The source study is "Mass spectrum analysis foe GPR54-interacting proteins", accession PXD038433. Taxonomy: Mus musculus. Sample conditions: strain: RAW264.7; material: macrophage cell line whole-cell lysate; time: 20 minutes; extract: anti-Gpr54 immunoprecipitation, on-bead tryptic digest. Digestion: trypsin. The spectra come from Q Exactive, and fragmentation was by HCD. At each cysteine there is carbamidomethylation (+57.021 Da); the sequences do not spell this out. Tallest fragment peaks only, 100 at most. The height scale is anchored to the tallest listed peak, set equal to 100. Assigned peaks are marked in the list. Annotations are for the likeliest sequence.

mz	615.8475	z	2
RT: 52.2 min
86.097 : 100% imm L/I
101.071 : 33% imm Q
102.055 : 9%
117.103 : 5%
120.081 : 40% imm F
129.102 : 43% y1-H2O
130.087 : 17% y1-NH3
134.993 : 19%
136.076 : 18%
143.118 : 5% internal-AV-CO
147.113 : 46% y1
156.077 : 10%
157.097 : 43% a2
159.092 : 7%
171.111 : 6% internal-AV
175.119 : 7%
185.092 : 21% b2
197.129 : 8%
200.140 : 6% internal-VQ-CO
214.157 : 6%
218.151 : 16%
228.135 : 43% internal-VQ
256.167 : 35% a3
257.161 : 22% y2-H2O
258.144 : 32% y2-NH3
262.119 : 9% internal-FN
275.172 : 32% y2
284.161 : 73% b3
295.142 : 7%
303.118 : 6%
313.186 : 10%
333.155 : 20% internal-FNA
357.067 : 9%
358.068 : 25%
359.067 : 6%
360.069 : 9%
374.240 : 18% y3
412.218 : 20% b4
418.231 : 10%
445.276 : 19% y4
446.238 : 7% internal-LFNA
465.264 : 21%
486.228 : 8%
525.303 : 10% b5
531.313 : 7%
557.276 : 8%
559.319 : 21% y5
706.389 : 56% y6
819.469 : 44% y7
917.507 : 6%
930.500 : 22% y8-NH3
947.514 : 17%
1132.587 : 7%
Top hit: (fo)-GVVQLFNAVQK (probable, 85%) / anything else (outside chance, 15%)
Chemical formula: C56H91N15O16 | Monoisotopic mass: 1229.6768 Da | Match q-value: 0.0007 | Protein's organism: Mus musculus | Neutral mass: 1229.680 Da